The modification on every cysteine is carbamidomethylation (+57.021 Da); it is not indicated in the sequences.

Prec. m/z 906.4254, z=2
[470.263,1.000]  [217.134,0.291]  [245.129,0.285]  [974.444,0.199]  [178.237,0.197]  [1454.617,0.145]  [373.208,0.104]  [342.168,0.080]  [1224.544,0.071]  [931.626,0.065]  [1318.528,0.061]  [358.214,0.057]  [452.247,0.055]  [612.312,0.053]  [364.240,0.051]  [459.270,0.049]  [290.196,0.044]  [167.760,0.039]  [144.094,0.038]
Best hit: PFLTESYSSSQDPPEK
Assignment confidence: highly likely, 90%
Alternatives: none
Modifications: none; Molecular formula: C80H118N18O30; Calculated monoisotopic mass: 1810.8261 Da; Precursor mass error: +5.6 ppm; Intensity explained: 77%; Stretches of unproven order: P1-F2, T4-E5, S6-Y7, S8-D12, P14-K16
Fragment annotation: 470.26 is y4; 217.13 is a2; 245.13 is b2; 974.44 is y9; 1454.62 is y13; 373.21 is y3; 1224.54 is y11; 358.21 is b3; 452.25 is y4-H2O

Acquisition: The study covers Spodoptera frugiperda and Trichoplusia ni. Experimental condition: strain: High Five; material: cells; extract: tryptic peptides, high pH reversed-phase prefractionated; method: MaxQuant Andromeda peak list, HCD FTMS. The proteins were cleaved with trypsin. Charge deconvolution was applied to those fragments whose charge was readable.